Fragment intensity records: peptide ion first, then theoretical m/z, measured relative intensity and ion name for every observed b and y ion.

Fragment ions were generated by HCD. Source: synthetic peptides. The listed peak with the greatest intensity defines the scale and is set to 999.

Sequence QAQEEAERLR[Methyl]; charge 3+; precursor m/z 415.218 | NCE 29
<pre>
"189.135","220" (y1)
"200.103","120" (b2)
"229.664","100" (y3^2)
"294.185","60" (y4^2)
"302.219","80" (y2)
"329.703","539" (y5^2)
"394.225","599" (y6^2)
"458.746","999" (y7^2)
"522.775","749" (y8^2)
"528.259","80" (b9^2)
"558.294","430" (y9^2)
</pre>

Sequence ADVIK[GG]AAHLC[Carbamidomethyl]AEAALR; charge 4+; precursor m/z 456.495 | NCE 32
<pre>
"175.119","400" (y1)
"180.124","50" (y3^2)
"187.071","250" (b2)
"215.642","30" (y4^2)
"286.140","380" (b3)
"288.203","320" (y2)
"359.240","589" (y3)
"430.277","999" (y4)
"513.280","70" (y13^3)
"520.769","100" (y9^2)
"556.287","30" (y10^2)
"559.320","200" (y5)
"591.806","110" (y11^2)
"597.308","50" (b10^2)
"630.357","200" (y6)
"632.827","30" (b11^2)
"641.362","30" (b5)
"712.399","40" (b6)
"712.875","270" (y12^2)
"769.417","80" (y13^2)
"790.388","190" (y7)
"903.472","140" (y8)
"1040.531","30" (y9)
"1111.568","30" (y10)
</pre>

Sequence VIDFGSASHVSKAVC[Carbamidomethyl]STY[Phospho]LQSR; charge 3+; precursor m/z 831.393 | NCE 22
<pre>
"175.119","40" (y1)
"213.160","220" (b2)
"328.187","220" (b3)
"475.255","50" (b4)
"503.294","60" (y4)
"547.720","160" (y8^2)
"614.820","90" (b12^2)
"650.338","290" (b13^2)
"690.346","60" (b7)
"699.872","470" (b14^2)
"740.337","180" (y12^2)
"746.323","150" (y5)
"779.888","300" (b15^2)
"789.871","100" (y13^2)
"823.404","180" (b16^2)
"847.371","90" (y6)
"858.400","70" (y14^2)
"901.916","290" (y15^2)
"934.403","270" (y7)
"937.435","150" (y16^2)
"980.951","240" (y17^2)
"995.442","130" (b18^2)
"1009.462","669" (y18^2)
"1013.505","180" (b10)
"1082.996","310" (y19^2)
"1094.434","320" (y8)
"1140.509","999" (y20^2)
</pre>

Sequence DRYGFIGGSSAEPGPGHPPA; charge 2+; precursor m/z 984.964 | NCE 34
<pre>
"187.108","360" (y2)
"272.135","10" (b2)
"284.160","999" (y3)
"421.219","20" (y4)
"575.294","20" (y6)
"729.368","80" (y8)
"752.373","20" (b6)
"843.387","100" (b17^2)
"891.913","30" (b18^2)
"927.450","10" (y19^2)
"1111.517","20" (b11)
"1240.559","170" (b12)
"1394.634","20" (b14)
"1548.708","20" (b16)
</pre>